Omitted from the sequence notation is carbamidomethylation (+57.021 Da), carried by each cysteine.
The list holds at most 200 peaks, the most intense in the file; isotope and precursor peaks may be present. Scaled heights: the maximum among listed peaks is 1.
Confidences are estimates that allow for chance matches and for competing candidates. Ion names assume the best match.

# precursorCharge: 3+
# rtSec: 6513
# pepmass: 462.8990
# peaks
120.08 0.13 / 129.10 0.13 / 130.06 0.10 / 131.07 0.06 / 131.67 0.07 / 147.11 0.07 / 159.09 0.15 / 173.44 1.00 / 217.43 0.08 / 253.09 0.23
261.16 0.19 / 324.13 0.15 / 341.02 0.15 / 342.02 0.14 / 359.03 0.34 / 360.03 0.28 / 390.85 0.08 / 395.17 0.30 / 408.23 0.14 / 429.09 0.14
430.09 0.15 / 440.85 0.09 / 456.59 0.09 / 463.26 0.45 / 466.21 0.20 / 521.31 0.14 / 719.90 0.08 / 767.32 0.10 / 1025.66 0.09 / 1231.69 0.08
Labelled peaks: 147.11 [y1] | 261.16 [y2] | 408.23 [y3] | 521.31 [y4] | 253.09 [b2] | 324.13 [b3] | 395.17 [b4] | 466.21 [b5] | 767.32 [b7] | 129.10 [y1-H2O] | 120.08 [imm F] | 159.09 [imm W]
Possible peptides:
1) DHAAAWDVIFNK (99%)
PTMs: none | Molecular formula: C64H91N17O18 | Monoisotopic mass: 1385.6728 Da | Error: +1.7 ppm | Cleavages seen: 9 of 11 | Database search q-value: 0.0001 | Measured neutral mass: 1385.675 Da

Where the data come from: The origin of the sample is Mus musculus. Sample details: material: testis lysate; treatment: SLX/SLXL1 antibody immunoprecipitation. Protease for the digest: trypsin. Note that fragmentation was by HCD.